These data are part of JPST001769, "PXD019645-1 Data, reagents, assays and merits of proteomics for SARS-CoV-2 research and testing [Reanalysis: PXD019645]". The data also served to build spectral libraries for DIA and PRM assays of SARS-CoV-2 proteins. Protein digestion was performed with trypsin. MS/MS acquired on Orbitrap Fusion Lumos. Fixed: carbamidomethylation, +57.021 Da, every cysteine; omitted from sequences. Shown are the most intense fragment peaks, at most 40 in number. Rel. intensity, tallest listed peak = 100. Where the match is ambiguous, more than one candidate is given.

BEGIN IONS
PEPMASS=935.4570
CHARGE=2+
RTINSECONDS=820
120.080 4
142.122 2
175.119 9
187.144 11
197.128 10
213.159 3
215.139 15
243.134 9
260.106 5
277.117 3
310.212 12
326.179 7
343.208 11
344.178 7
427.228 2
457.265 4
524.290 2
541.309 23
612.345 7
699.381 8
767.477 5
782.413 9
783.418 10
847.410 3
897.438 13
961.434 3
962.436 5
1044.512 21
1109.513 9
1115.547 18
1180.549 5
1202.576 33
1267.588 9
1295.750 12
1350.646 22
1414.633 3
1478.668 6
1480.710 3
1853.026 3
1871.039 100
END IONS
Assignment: LTLEFSAFDM[Oxidation]SAPTPAR
Probability: 0.99
Modifications: oxidation on M10
Chemical formula: C83H128N20O27S
Share of listed intensity explained: 49%
Bonds covered: 8 of 16
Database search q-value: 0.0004
Measured neutral mass: 1868.899 Da
Order taken from the database: L1-T2, L3-E4, F5-F8, D9-M10, P13-T14, P15-A16
Peaks accounted for:
1202.576	y12-CH4SO+
541.309	y5+
1044.512	y10-CH4SO+
1115.547	y11-CH4SO+
215.139	b2+
897.438	y9-CH4SO+
310.212	b3-H2O+
343.208	y3+
187.144	a2+
197.128	b2-H2O+
175.119	y1+
782.413	y8-CH4SO+
699.381	y7+
612.345	y6+
326.179	y3-NH3+
120.080	imm F
457.265	b4+
961.434	y9+
427.228	y4-NH3+